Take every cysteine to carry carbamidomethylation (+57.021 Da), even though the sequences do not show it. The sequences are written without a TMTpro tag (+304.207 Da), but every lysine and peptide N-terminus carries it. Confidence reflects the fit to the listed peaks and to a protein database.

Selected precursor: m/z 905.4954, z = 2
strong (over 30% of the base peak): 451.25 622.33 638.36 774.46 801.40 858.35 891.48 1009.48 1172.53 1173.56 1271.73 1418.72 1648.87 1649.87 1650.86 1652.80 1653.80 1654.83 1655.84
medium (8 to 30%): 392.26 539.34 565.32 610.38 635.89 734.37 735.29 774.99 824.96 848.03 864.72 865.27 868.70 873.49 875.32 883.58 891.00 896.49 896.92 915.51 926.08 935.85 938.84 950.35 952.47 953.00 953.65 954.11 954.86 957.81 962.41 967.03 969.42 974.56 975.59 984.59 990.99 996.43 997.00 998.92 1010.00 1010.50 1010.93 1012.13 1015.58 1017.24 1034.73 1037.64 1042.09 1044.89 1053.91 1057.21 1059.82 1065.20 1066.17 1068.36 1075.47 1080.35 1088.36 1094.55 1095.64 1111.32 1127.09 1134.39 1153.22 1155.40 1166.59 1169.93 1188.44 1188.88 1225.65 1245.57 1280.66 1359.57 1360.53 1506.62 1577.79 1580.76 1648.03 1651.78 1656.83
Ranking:
1) SFVYGGCLGNK	99%
PTMs: only the fixed ones | Calculated mass: 1808.9740 Da | Precursor mass error: +1.2 ppm | Share of listed intensity explained: 33% | Cleavages seen: 10 of 10 | Precursor neutral mass: 1808.976 Da | Stretches of unproven order: none
What each peak is: 451.25 y1, 565.32 y2, 622.33 y3, 735.29 y4, 952.47 y6, 1009.48 y7, 1172.53 y8, 1271.73 y9, 1418.72 y10, 392.26 b1, 539.34 b2, 638.36 b3, 801.40 b4, 858.35 b5, 915.51 b6, 1075.47 b7, 1245.57 b9, 1359.57 b10, 610.38 a3, 896.49 precursor-H2O++, 1173.56 y8 M+1, 1360.53 b10 M+1

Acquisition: Source organism: Macaca mulatta. Sample details: run type: fraction series; material: seminal fluid; mixed conditions: pre-THC, moderate THC, heavy THC and post-discontinuation samples plus pooled reference. Peptides were produced with trypsin as the protease. Source instrument: Orbitrap Fusion. Fragment masses are of low resolution, good to about 0.5 m/z.